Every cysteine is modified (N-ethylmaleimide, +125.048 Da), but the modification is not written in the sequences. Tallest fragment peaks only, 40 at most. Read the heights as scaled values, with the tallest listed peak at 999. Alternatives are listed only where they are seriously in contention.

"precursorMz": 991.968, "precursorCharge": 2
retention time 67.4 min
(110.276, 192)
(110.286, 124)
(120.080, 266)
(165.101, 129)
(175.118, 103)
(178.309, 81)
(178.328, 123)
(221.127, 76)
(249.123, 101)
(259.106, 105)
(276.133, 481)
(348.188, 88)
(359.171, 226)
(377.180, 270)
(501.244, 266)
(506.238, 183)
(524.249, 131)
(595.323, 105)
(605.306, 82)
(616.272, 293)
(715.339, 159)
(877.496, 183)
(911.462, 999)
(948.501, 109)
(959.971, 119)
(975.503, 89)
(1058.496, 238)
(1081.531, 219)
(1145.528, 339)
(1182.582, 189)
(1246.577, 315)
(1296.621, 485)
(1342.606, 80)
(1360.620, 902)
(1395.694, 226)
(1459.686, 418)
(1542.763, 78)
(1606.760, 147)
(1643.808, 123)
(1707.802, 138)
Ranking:
1) FQTFVNTSM[Oxidation]PVVDYYR: high, 99%
Mods: oxidation on M9
Molecular formula: C91H131N21O27S
Calculated monoisotopic mass: 1981.9244 Da
Backbone bonds with an ion: 12 of 15
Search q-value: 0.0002
Neutral mass: 1981.921 Da
Fragment assignments: {"911.462": "y7", "1360.620": "y11", "1296.621": "y11-CH4SO", "276.133": "b2", "1459.686": "y12", "1145.528": "y9", "1246.577": "y10", "616.272": "y4", "377.180": "b3", "501.244": "y3", "120.080": "immonium F", "1058.496": "y8", "1395.694": "y12-CH4SO", "359.171": "b3-H2O", "1081.531": "y9-CH4SO", "1182.582": "y10-CH4SO", "506.238": "b4-H2O", "715.339": "y5", "1606.760": "y13", "1707.802": "y14", "524.249": "b4", "1643.808": "y14-CH4SO", "959.971": "p-CH4SO++", "259.106": "b2-NH3", "175.118": "y1", "249.123": "internal TF", "605.306": "b5-H2O", "1342.606": "y11-H2O", "1542.763": "y13-CH4SO", "221.127": "internal TF-CO"}

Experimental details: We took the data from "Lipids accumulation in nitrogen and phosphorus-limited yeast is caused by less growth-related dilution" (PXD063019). Species listed for the study: Yarrowia lipolytica and Rhodotorula toruloides. Experimental condition: strain: IFO0880; material: cells; method: label-free data-dependent acquisition, Orbitrap Fusion Lumos. The proteins had been digested by trypsin. MS2 fragmentation method: HCD.